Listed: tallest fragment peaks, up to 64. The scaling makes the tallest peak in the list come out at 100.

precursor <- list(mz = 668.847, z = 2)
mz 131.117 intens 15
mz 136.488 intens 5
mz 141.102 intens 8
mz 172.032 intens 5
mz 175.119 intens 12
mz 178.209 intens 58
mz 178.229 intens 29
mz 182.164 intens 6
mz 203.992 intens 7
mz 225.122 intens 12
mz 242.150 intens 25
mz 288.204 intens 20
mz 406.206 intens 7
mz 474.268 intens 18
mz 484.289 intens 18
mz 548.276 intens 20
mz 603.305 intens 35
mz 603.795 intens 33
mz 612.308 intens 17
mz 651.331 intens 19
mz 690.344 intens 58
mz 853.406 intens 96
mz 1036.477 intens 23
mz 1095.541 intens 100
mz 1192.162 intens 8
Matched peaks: 175.119 (y(1)), 288.204 (y(2)), 474.268 (y(4)), 603.305 (y(5)), 690.344 (y(6)), 853.406 (y(7)), 1095.541 (y(8)), 548.276 (y(8)^2), 612.308 (y(9)^2), 242.150 (b(2)), 484.289 (b(3)), 603.795 (y(9)-17^2), 225.122 (b(2)-17), 406.206 (int. K[GG]Y)
Sequence: IQK[GG]YSEGEIR 99%
Modified residues: a diglycine remnant of ubiquitin on K3
Chemical formula: C57H93N17O20
Monoisotopic mass: 1335.6783 Da
Matched intensity: 72%
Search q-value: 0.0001
Species: Homo sapiens
Residues the ladder does not order: G7-E8

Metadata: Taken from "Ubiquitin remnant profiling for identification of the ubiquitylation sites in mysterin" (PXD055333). The sample comes from Homo sapiens. Recorded for this sample: strain: HEK293T; material: cells; genotype: mysterin RZ finger mutant (H4509A) overexpression; extract: K-ε-GG ubiquitin remnant peptide enrichment. Protein digestion was performed with trypsin. Instrument: Orbitrap Fusion Lumos, HCD.